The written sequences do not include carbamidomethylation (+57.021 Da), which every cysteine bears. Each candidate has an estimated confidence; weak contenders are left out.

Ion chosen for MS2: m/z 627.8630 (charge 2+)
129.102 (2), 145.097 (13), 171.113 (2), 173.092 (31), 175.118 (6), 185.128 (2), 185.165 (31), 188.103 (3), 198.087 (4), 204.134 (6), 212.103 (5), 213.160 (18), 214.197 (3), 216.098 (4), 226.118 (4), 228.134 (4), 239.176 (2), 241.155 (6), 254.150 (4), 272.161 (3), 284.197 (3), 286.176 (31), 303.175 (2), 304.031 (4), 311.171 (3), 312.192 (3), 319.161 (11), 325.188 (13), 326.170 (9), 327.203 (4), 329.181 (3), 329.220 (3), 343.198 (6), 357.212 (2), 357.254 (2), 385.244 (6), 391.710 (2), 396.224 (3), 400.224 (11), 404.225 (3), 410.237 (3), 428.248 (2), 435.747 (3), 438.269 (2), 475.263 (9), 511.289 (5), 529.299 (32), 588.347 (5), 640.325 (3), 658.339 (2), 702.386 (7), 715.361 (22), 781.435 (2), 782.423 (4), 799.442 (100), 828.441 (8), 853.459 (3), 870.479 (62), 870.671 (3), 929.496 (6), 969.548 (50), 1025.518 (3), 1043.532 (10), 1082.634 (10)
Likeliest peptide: TAIVAPNIATQR
Est. probability: 0.99
Modifications: none
Theoretical neutral mass: 1253.7092 Da
Intensity explained: 62%
Bond coverage: 10 of 11
Stretches of unproven order: T1-A2
Explained peaks:
175.118 y1
303.175 y2
404.225 y3
475.263 y4
588.347 y5
702.386 y6
799.442 y7
400.224 y7^2
870.479 y8
435.747 y8^2
969.548 y9
1082.634 y10
173.092 b2
286.176 b3
385.244 b4
781.435 y7-H2O
391.710 y7-NH3^2
853.459 y8-NH3
438.269 b5-H2O
145.097 a2
171.113 VA internal
185.128 AI internal
212.103 PN internal
228.134 NI internal
284.197 AIV internal
325.188 PNI internal
396.224 APNI internal
Probably mixed in: VINTLGEPIDGK, charge 2, m/z 628.35; its peaks: y2 204.134, b2 213.160, y3 319.161, b3 327.203, b4 428.248, y5 529.299, y6 658.339, y7 715.361, y8 828.441, y9 929.496, y10 1043.532

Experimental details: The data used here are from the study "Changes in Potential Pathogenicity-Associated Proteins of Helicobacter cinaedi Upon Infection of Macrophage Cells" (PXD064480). Species of origin: Helicobacter cinaedi CCUG 18818 = ATCC BAA-847. Conditions of this sample: strain: ATCC BAA-847. The protease used was trypsin. Recorded on Q Exactive HF.